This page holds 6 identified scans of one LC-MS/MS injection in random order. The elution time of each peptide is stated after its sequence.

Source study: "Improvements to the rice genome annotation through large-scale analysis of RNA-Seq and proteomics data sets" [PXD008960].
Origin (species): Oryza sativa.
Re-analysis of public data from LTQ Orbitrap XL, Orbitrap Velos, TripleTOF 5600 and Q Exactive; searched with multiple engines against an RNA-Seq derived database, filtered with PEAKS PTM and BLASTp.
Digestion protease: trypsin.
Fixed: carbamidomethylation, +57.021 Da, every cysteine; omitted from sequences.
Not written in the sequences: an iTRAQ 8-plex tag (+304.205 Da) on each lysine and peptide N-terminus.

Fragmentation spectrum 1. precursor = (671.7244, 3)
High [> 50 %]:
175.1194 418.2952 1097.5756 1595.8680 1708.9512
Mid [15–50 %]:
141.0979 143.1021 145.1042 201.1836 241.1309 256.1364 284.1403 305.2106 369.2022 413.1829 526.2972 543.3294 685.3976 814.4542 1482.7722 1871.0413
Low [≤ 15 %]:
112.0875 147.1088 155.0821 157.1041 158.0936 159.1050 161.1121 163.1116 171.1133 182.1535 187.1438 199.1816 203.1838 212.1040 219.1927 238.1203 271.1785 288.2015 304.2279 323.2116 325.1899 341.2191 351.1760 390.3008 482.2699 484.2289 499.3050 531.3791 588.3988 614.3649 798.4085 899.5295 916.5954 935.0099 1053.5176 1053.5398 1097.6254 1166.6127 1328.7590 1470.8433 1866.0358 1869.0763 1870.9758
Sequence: IIGATRPWEAAPGTIR
Confidence: 99%
Interpreted peaks: 1708.9512 -> b14-NH3, 1097.5756 -> y10, 1595.8680 -> y15, 418.2952 -> b1, 175.1194 -> y1, 685.3976 -> y7, 1482.7722 -> y14, 543.3294 -> y5, 526.2972 -> y5-NH3, 305.2106 -> whole tag, 814.4542 -> y8, 284.1403 -> internal PW, 413.1829 -> internal PWE, 614.3649 -> y6, 531.3791 -> b2, 155.0821 -> internal PG, 390.3008 -> a1, 588.3988 -> b3, 271.1785 -> y2-NH3, 158.0936 -> y1-NH3, 1470.8433 -> b11, 288.2015 -> y2, 112.0875 -> Imm-R-NH3, 1328.7590 -> b9, 916.5954 -> b6, 171.1133 -> internal IG
RT: 30.4 min

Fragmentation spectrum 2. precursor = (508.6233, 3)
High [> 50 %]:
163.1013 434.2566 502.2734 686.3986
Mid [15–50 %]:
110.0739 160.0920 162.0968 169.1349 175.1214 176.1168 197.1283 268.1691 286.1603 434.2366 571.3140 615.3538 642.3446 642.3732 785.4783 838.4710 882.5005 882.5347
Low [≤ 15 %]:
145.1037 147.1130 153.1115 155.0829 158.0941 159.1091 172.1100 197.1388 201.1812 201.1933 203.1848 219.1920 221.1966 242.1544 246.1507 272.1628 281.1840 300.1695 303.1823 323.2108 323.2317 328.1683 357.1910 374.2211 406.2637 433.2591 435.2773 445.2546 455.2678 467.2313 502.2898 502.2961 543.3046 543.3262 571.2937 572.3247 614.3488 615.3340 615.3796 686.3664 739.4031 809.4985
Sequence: EHAPVALGAAGAR
Confidence: 99%
Interpreted peaks: 434.2566 -> b1, 686.3986 -> y8, 502.2734 -> y6, 642.3446 -> b3, 110.0739 -> Imm-H, 286.1603 -> b2++, 571.3140 -> b2, 169.1349 -> internal PV-CO, 882.5005 -> y10, 615.3538 -> y7, 175.1214 -> y1, 197.1283 -> internal PV, 785.4783 -> y9, 838.4710 -> b5, 158.0941 -> y1-NH3, 543.3262 -> a2, 406.2637 -> a1, 739.4031 -> b4, 357.1910 -> y4-NH3, 374.2211 -> y4, 303.1823 -> y3, 614.3488 -> a3, 445.2546 -> y5
RT: 16.8 min

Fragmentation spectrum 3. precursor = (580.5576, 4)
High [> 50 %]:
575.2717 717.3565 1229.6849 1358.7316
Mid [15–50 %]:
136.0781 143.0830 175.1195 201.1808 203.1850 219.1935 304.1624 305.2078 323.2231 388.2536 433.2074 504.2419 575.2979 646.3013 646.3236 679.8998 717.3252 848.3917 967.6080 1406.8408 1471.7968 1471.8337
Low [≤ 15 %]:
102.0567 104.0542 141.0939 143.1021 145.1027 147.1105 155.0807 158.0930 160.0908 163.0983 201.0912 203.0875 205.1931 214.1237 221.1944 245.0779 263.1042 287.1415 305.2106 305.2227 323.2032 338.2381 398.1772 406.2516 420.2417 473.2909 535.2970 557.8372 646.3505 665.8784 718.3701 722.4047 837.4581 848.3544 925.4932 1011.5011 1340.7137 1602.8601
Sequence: TEKFDELMAAAAEER
Confidence: 99%
Interpreted peaks: 1358.7316 -> b6, 575.2717 -> y5, 1229.6849 -> b5, 717.3565 -> y7, 646.3236 -> y6, 504.2419 -> y4, 175.1195 -> y1, 304.1624 -> y2, 1471.8337 -> b7, 967.6080 -> b3, 848.3917 -> y8, 143.0830 -> internal AA, 433.2074 -> y3, 158.0930 -> y1-NH3, 104.0542 -> Imm-M, 535.2970 -> b2, 305.2106 -> whole tag, 245.0779 -> internal DE, 263.1042 -> internal FD, 557.8372 -> b4++, 1602.8601 -> b8, 837.4581 -> b9++, 102.0567 -> Imm-E, 203.0875 -> internal MA, 1340.7137 -> b6-H2O
RT: 36.9 min

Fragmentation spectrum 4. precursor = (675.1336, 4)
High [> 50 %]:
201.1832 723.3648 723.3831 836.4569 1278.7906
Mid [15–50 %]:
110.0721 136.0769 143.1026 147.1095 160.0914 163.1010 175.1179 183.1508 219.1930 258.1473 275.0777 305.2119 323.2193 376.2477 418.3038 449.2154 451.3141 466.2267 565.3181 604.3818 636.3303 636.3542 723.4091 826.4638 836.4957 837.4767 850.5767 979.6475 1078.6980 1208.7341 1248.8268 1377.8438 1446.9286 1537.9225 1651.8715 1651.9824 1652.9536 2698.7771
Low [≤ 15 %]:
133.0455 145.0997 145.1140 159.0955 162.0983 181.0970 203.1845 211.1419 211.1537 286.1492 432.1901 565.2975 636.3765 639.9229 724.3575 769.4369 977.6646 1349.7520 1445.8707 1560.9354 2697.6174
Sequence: LKEVEAVCNPIISAVYQR
Confidence: 99%
Interpreted peaks: 836.4569 -> y7, 1278.7906 -> b6, 723.3831 -> y6, 636.3542 -> y5, 979.6475 -> b3, 604.3818 -> b5++, 826.4638 -> b9++, 1377.8438 -> b7, 136.0769 -> Imm-Y, 418.3038 -> b1, 305.2119 -> whole tag, 1078.6980 -> b4, 449.2154 -> y3-NH3, 175.1179 -> y1, 565.3181 -> y4, 258.1473 -> internal SAV, 286.1492 -> y2-NH3, 769.4369 -> b8++
RT: 36.7 min

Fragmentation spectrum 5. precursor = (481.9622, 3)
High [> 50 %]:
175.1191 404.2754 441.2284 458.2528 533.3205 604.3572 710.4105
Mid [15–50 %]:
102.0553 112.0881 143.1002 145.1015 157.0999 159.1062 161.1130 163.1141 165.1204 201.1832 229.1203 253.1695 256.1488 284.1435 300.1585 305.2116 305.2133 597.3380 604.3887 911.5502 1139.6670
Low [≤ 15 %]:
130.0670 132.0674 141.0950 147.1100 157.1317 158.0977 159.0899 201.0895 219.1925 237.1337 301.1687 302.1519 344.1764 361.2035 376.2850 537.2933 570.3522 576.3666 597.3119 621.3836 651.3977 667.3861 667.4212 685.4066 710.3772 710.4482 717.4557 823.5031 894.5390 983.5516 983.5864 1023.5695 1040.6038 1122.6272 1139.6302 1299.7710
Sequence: VEAILRPWR
Confidence: 99%
Interpreted peaks: 533.3205 -> b2, 404.2754 -> b1, 458.2528 -> y3, 175.1191 -> y1, 441.2284 -> y3-NH3, 710.4105 -> y5-NH3, 604.3572 -> b3, 305.2133 -> whole tag, 911.5502 -> y7, 112.0881 -> Imm-R-NH3, 102.0553 -> Imm-E, 344.1764 -> y2-NH3, 1040.6038 -> y8, 159.0899 -> Imm-W, 376.2850 -> a1, 894.5390 -> y7-NH3, 717.4557 -> b4, 361.2035 -> y2, 1023.5695 -> y8-NH3, 576.3666 -> a3, 823.5031 -> y6-NH3
RT: 35.2 min

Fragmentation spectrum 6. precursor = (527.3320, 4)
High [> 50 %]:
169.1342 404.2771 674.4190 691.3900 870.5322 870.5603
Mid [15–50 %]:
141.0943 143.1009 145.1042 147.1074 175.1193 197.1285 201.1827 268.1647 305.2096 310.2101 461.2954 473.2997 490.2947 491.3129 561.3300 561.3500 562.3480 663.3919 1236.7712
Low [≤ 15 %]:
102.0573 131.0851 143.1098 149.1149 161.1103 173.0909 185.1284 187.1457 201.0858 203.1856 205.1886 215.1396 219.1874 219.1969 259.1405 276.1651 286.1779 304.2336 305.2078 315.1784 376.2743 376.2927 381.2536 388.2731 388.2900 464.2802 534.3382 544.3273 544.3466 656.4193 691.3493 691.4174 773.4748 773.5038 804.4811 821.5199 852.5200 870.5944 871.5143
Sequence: VSAELKPVIATLTR
Confidence: 99%
Interpreted peaks: 674.4190 -> y6, 691.3900 -> b4, 870.5322 -> y8, 169.1342 -> internal PV-CO, 404.2771 -> b1, 197.1285 -> internal PV, 305.2096 -> whole tag, 561.3300 -> y5, 473.2997 -> b2-H2O, 491.3129 -> b2, 562.3480 -> b3, 1236.7712 -> b6, 175.1193 -> y1, 310.2101 -> internal PVI, 490.2947 -> y4, 663.3919 -> a4, 773.5038 -> b9++, 259.1405 -> y2-NH3, 773.4748 -> y7, 656.4193 -> y6-H2O, 215.1396 -> internal TL, 544.3466 -> b3-H2O, 804.4811 -> b5, 852.5200 -> y8-H2O, 276.1651 -> y2, 201.0858 -> internal AE, 173.0909 -> internal AT, 376.2927 -> a1, 185.1284 -> internal IA
RT: 39.2 min